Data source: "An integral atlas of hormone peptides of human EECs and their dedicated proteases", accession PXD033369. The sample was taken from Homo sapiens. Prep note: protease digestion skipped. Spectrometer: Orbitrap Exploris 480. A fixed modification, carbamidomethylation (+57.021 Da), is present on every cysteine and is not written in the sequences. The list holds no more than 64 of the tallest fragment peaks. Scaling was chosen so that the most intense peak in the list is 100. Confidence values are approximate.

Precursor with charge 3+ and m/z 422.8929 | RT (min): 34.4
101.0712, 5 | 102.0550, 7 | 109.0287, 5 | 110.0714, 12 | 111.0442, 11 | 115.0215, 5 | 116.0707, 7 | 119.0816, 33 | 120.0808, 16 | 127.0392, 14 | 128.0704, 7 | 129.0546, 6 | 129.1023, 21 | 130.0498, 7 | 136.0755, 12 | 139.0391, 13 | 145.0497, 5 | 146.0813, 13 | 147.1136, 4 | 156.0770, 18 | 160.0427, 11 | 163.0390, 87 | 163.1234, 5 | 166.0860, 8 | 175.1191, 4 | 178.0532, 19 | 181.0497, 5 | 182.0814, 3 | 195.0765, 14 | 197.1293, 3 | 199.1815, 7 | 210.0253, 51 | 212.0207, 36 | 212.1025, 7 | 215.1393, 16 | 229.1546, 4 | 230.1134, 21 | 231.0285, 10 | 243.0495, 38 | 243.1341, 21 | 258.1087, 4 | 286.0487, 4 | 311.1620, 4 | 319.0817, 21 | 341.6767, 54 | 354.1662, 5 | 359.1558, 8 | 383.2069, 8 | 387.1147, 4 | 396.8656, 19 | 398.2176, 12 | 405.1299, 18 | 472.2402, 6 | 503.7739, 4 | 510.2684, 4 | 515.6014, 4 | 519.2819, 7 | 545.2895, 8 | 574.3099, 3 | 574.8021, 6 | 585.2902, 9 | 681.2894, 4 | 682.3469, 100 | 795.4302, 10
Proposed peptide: TQEIIPCRIH
Posterior probability: 99%
Modifications: only the fixed ones
Monoisotopic mass: 1265.6550 Da
Backbone bonds with an ion: 6 of 9
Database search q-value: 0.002
Protein's organism: Homo sapiens
Measured neutral mass: 1265.657 Da
Order not fixed by the main ion series: T1-Q2, C7-I9
Interpreted peaks:
m/z 156.0770: y1
m/z 585.2902: y4
m/z 682.3469: y5
m/z 341.6767: y5++
m/z 795.4302: y6
m/z 398.2176: y6++
m/z 519.2819: y8++
m/z 230.1134: b2
m/z 359.1558: b3
m/z 472.2402: b4
m/z 574.3099: y9-H2O++
m/z 574.8021: y9-NH3++
m/z 212.1025: b2-H2O
m/z 101.0712: imm Q
m/z 102.0550: imm E
m/z 110.0714: imm H